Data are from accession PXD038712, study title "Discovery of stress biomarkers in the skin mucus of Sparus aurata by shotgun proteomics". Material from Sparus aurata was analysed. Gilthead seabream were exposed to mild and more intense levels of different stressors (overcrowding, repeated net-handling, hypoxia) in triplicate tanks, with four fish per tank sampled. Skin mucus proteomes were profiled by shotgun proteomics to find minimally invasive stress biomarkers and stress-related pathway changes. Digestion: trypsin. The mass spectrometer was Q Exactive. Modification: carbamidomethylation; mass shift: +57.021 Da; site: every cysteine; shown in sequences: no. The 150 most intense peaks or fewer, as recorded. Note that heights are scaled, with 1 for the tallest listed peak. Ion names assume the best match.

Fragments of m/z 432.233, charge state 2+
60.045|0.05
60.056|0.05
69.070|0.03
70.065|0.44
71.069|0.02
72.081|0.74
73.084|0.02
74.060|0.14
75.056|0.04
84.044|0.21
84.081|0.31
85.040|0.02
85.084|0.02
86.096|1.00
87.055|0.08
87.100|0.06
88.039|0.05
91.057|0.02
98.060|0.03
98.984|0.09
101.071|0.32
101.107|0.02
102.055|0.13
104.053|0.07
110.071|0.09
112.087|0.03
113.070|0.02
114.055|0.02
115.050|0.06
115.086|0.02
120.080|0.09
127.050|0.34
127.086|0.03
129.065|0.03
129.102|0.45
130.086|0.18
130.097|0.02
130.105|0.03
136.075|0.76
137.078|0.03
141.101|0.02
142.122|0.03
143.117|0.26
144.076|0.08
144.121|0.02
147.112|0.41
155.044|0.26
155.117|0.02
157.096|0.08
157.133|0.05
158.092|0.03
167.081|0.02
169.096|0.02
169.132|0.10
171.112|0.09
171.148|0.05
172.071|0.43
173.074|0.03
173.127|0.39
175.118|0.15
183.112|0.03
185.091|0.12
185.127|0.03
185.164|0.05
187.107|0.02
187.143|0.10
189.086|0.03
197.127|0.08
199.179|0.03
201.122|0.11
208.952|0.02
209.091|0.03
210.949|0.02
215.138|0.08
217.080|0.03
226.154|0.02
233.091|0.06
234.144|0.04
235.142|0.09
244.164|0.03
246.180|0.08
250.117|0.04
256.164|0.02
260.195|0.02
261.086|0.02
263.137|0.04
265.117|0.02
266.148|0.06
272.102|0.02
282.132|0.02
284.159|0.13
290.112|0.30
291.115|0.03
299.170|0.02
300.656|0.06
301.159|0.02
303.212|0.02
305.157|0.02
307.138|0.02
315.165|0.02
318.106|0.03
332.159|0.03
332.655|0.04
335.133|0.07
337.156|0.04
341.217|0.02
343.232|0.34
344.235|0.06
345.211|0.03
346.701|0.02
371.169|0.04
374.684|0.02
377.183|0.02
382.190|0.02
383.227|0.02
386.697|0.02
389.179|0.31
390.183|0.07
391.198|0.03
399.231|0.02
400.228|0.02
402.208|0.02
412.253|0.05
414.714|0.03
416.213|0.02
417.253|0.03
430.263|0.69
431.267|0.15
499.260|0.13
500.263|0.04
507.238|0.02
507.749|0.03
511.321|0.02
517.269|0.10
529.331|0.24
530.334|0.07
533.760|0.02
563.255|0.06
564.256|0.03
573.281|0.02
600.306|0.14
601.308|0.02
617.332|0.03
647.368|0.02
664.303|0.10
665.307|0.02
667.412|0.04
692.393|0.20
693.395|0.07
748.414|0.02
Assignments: 147.112 y1+ +K, 246.180 y2+ +V, 343.232 y3+ +P, 430.263 y4+ +S, 529.331 y5+ +V, 692.393 y6+ +Y, 346.701 y6++, 172.071 b2+ +GN, 335.133 b3+ +Y, 129.102 y1-H2O+, 130.086 y1-NH3+, 412.253 y4-H2O+, 511.321 y5-H2O+, 256.164 y5-H2O++, 155.044 b2-NH3+, 318.106 b3-NH3+, 144.076 a2+, 307.138 a3+, 266.148 internal-VSP-H2O, 284.159 internal-VSP, 383.227 internal-VSPV, 60.045 imm S, 70.065 imm P, 72.081 imm V, 84.081 imm K-NH3, 87.055 imm N, 101.107 imm K, 136.075 imm Y, 71.069 imm P M+1, 73.084 imm V M+1, 85.084 imm K-NH3 M+1, 130.105 y1-H2O+ M+1, 137.078 imm Y M+1, 173.074 b2+ M+1, 344.235 y3+ M+1, 431.267 y4+ M+1, 530.334 y5+ M+1, 693.395 y6+ M+1
Ranked matches:
- GNYVSPVK (confidence 99%)
Modifications: none | Backbone bonds with an ion: 6 of 7 | Species: Sparus aurata | Order taken from the database: G1-N2